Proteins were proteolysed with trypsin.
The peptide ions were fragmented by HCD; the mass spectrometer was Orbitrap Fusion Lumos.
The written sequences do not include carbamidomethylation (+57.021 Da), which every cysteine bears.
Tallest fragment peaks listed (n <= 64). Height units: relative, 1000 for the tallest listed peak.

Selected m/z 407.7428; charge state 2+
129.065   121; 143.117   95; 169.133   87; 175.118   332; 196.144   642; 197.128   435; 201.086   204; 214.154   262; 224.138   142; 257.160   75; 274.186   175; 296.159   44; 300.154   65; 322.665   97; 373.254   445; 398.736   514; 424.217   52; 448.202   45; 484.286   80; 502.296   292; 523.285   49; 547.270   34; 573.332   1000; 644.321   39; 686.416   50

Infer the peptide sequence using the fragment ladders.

The precursor at m/z 407.7428, charge 2+, has a neutral mass of 813.471 Da.

The y ions, taken from the C-terminus, build up from water plus a proton (19.018):
y1 175.118: +156.100 = R
y2 274.186: +99.068 = V
y3 373.254: +99.068 = V
y4 502.296: +129.042 = E
y5 573.332: +71.036 = A
y6 686.416: +113.084 = L/I
From the last y ion to the intact peptide (MH+): 128.06 = Q

The matching sequence is QIAEVVR, which has a calculated mass of 813.471 Da. Caveat: nothing in these steps tells L from I.

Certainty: 0.99
Ion assignments: 175.118 = y1, 201.086 = AE internal, 214.154 = a2, 224.138 = b2-H2O, 257.160 = y2-NH3, 274.186 = y2, 296.159 = b3-NH3, 300.154 = AEV internal, 373.254 = y3, 398.736 = prec-H2O^2+, 424.217 = b4-H2O, 484.286 = y4-H2O, 502.296 = y4, 523.285 = b5-H2O, 573.332 = y5, 686.416 = y6